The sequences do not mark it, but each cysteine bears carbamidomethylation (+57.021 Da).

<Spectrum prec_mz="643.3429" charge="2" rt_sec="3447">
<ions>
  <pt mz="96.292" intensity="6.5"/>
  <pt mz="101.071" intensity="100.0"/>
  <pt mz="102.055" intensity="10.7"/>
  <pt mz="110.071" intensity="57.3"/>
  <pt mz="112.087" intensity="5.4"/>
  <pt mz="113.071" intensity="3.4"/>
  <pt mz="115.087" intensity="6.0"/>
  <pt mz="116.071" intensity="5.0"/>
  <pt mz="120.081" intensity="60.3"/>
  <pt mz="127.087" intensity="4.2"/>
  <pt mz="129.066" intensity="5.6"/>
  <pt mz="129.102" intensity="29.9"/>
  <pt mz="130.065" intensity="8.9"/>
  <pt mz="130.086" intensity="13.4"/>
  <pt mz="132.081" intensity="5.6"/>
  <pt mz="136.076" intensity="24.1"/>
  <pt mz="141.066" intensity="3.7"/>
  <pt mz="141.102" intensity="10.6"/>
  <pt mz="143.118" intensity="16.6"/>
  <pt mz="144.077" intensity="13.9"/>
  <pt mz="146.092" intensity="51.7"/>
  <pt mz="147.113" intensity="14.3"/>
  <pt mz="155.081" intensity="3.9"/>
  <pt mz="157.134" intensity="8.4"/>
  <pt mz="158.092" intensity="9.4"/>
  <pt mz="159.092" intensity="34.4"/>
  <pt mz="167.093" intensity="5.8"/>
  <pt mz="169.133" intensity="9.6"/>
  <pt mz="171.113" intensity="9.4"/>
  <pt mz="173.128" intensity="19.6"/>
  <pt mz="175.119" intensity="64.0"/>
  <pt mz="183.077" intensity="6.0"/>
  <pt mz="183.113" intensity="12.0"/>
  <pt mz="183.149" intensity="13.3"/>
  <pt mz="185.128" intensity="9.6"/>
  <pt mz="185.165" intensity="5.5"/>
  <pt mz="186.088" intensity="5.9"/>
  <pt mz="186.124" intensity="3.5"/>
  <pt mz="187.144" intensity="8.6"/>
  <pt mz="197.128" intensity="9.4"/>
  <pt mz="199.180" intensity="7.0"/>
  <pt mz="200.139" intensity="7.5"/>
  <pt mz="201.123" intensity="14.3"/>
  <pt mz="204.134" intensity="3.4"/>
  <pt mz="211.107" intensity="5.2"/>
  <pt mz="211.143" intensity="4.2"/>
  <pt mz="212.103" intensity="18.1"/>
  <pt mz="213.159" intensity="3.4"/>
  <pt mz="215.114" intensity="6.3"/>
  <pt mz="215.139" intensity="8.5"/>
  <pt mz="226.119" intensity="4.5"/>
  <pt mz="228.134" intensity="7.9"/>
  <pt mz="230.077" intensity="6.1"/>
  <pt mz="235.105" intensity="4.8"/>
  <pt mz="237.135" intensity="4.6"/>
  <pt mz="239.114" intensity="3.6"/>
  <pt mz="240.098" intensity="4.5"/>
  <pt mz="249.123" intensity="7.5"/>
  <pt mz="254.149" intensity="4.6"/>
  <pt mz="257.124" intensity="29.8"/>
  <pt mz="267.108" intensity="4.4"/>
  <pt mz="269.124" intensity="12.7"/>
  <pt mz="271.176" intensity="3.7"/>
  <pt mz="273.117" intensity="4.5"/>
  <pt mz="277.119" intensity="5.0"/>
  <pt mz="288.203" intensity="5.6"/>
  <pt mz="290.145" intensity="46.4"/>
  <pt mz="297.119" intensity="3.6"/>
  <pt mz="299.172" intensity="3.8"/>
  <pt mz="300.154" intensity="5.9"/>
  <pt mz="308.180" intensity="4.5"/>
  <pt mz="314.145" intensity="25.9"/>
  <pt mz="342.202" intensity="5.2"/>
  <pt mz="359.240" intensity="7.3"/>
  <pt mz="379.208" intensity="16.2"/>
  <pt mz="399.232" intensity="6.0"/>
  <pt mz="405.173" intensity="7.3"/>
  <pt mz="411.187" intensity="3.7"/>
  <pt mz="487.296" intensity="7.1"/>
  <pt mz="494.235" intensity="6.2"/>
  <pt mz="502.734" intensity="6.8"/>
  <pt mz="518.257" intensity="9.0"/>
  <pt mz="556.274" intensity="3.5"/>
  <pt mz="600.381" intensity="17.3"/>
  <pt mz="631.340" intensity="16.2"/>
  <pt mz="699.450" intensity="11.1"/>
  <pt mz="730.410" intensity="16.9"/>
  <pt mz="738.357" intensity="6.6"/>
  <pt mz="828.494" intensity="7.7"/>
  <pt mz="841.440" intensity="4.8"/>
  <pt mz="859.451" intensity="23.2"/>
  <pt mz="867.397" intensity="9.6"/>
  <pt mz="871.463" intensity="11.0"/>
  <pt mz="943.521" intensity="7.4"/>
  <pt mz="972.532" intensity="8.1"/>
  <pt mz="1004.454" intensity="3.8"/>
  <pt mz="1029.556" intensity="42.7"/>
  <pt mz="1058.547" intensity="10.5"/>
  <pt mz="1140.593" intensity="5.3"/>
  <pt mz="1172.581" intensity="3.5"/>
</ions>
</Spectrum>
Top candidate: LNDDEVLQALR
Confidence: 0.90
Alternatives: none
Molecular formula: C54H92N16O20; Calculated mass: 1284.6674 Da; Intensity explained: 23%; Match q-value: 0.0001; Protein's organism: Escherichia coli; Residues whose order the peaks leave open: none
Fragment matches:
101.071 imm. Q
102.055 imm. E
112.087 imm. R-NH3
158.092 y1-NH3+
175.119 y1+
200.139 a2+
211.107 b2-NH3+
228.134 b2+
271.176 y2-NH3+
288.203 y2+
359.240 y3+
487.296 y4+
600.381 y5+
699.450 y6+
828.494 y7+
943.521 y8+
1058.547 y9+
1172.581 y10+

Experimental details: Source organism: Escherichia coli. Proteins were subjected to digestion with trypsin. These are HCD spectra acquired on Q Exactive.